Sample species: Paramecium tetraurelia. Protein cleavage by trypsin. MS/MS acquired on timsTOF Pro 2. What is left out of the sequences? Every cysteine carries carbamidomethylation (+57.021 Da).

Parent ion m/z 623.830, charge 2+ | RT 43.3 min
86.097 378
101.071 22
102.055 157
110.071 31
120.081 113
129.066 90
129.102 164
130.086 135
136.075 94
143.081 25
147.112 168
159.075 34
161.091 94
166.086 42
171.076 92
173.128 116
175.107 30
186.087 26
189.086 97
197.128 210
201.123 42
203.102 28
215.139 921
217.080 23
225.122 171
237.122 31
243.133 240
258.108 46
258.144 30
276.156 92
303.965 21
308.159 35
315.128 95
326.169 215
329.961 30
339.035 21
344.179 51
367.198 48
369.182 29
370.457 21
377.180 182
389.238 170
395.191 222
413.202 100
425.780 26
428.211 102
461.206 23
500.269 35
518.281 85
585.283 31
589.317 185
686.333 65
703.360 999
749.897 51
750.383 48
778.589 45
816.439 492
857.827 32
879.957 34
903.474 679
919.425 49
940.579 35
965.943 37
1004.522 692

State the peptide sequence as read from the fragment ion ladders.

Converting the precursor at m/z 623.830 (2+) to neutral mass gives 1245.645 Da.

The y series is read from the C-terminus and starts from water plus a proton (19.018):
y1 147.112: +128.094 = K
y2 276.156: +129.044 = E
y3 389.238: +113.082 = L/I
y4 518.281: +129.043 = E
y5 589.317: +71.036 = A
y6 703.360: +114.043 = N
y7 816.439: +113.079 = L/I
y8 903.474: +87.035 = S
y9 1004.522: +101.048 = T
Last y -> MH+ (whole peptide): 242.13 = tentatively E + L/I, or K + N, order unknown

From a start of one proton (1.007), the b ions read from the N-terminal end:
b2 243.133: +242.126 = tentatively E + L/I, or K + N, order unknown
b3 344.179: +101.046 = T

From these steps alone: [242.126 Da]TSLNAELEK. I and L are not distinguished.

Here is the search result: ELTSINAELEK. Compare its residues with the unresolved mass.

Gap 242.126 -> EL (242.127)
Total: 1245.645 Da calculated, 1245.645 Da from the precursor.

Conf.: secure
Fragment ions:
  147.112 y1
  276.156 y2
  389.238 y3
  518.281 y4
  589.317 y5
  703.360 y6
  816.439 y7
  903.474 y8
  1004.522 y9
  243.133 b2
  344.179 b3
  129.102 y1-H2O
  130.086 y1-NH3
  258.144 y2-H2O
  500.269 y4-H2O
  686.333 y6-NH3
  225.122 b2-H2O
  326.169 b3-H2O
  413.202 b4-H2O
  102.055 a1
  215.139 a2
  161.091 internal TS-CO
  171.076 internal TS-H2O
  173.128 internal SI-CO
  186.087 internal NA
  189.086 internal TS
  201.123 internal SI
  315.128 internal NAE
  428.211 internal INAE
  86.097 imm(L/I)